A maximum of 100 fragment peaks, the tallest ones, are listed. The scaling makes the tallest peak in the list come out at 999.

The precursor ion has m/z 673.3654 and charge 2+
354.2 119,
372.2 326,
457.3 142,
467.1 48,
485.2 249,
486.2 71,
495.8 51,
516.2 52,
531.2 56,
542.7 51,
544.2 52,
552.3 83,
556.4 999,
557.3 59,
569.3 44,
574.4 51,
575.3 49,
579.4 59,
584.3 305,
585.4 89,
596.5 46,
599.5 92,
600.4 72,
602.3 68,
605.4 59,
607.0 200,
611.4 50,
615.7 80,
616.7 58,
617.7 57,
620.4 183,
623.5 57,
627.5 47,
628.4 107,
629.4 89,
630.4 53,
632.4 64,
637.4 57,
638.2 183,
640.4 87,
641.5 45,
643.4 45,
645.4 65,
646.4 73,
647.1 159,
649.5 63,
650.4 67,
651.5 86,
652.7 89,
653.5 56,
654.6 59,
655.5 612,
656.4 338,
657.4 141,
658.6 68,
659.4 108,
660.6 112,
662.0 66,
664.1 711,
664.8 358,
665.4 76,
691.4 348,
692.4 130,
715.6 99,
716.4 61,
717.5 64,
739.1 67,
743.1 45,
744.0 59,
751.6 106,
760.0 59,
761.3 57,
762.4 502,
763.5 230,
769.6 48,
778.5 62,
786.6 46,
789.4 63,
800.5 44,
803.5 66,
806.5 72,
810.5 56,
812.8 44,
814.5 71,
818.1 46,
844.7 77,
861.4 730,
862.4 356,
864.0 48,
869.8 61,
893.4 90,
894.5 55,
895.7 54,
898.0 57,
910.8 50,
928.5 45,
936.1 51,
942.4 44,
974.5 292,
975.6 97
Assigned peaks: y7 691.4, y8 762.4, y9 861.4, y10 974.5, y11++ 556.4, b3 372.2, b4 485.2, b5 584.3, b6 655.5, b6-H2O 637.4, a4 457.3, prec-H2O++ 664.1, b4 isotope 486.2, b5 isotope 585.4, b6 isotope 656.4, y7 isotope 692.4, y8 isotope 763.5, y9 isotope 862.4, y10 isotope 975.6
Best hit: FSHIVAPATAFGK, confident, 99%
Mods: none
Chemical formula: C64H96N16O16
Monoisotopic mass: 1344.7190 Da
Matched intensity: 52%
Bonds covered: 5 of 12
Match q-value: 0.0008
From protein: Electron transfer flavoprotein subunit alpha (A0A8W8HS69)
Taxon: Magallana gigas

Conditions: Sample from Magallana gigas. Conditions of this sample: material: gill mitochondria; extract: phosphoprotein-enriched mitochondrial proteins. The digest was prepared with trypsin. Expect fragment mass errors of up to 0.5 m/z.